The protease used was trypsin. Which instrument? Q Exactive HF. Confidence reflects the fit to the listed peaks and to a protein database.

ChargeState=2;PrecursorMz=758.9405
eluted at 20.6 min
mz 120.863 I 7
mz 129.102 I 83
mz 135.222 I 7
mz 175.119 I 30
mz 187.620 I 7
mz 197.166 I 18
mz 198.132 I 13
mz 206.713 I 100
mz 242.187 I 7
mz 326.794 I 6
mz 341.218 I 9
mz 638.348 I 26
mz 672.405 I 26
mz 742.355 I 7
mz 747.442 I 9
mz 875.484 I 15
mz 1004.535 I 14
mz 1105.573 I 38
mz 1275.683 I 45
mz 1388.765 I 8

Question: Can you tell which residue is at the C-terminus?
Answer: It is arginine (R).

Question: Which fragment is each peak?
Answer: y1 175.119, y7 875.484, y8 1004.535, y9 1105.573, y11 1275.683, y11++ 638.348, y12 1388.765, b2 242.187

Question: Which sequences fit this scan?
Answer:
  KLGLTEEQTITKR (prob. 99%)

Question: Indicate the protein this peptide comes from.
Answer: ASCH domain-containing protein (PF1155, Q8U1Q0), residues 54 to 66.